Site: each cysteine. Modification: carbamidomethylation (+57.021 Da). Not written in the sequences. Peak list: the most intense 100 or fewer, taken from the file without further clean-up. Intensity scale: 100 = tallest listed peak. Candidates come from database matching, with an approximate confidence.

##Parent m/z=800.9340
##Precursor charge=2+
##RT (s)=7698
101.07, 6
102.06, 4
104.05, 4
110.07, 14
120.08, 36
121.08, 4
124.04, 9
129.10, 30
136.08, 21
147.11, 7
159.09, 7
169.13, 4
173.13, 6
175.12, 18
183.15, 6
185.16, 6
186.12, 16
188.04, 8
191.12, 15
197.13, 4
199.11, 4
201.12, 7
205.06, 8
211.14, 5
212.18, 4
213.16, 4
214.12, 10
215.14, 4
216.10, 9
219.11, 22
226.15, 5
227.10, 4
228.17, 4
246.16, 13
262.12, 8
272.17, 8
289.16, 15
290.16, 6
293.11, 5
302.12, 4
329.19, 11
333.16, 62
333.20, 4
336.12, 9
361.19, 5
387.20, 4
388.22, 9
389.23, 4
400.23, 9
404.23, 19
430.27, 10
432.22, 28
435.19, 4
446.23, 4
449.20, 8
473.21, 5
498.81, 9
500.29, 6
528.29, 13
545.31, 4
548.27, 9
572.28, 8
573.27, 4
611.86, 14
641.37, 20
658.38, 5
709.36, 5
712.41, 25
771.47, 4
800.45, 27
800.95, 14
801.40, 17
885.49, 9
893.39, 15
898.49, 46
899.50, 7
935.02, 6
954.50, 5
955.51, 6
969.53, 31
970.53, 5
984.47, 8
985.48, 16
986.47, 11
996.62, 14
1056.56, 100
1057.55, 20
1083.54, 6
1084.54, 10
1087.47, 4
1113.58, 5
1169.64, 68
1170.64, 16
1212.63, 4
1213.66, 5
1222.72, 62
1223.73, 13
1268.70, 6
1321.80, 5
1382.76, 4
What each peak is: 175.12 y1; 272.17 y2; 329.19 y3; 400.23 y4; 528.29 y5; 641.37 y6; 712.41 y7; 898.49 y8; 969.53 y9; 1056.56 y10; 1169.64 y11; 1268.70 y12; 1382.76 y13; 219.11 b2; 333.16 b3; 432.22 b4; 545.31 b5; 191.12 a2; 404.23 a4; 173.13 internal IS-CO; 185.16 internal VI-CO; 186.12 internal NV-CO; 201.12 internal IS; 213.16 internal VI; 214.12 internal NV; 262.12 internal FN; 361.19 internal FNV; 101.07 immonium Q; 120.08 immonium F; 159.09 immonium W; 121.08 immonium F isotope; 899.50 y8 isotope; 970.53 y9 isotope; 1057.55 y10 isotope; 1170.64 y11 isotope
Peptide call: AFNVISAWALQAGPR (prob. 99%)
Mods: none | Molecular formula: C74H113N21O19 | Precursor mass error: +0.8 ppm | Explained intensity: 53% | Cleavages seen: 13 of 14 | Measured neutral mass: 1599.853 Da | Residues whose order the peaks leave open: A1-F2
Probable co-eluting peptide: GM[Oxidation]NTLVGYDLVPEPKIIDAALR, 3+, precursor 801.10. Ions: 205.06 b2; 430.27 y4; 771.47 y7; 996.62 y9; 1222.72 y11

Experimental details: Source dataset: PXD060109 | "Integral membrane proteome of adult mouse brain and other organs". This one is from Mus musculus. Sample details: genotype: wild type; material: heart; extract: integral membrane fraction (carbonate-extracted); time: adult. The sample was digested using trypsin.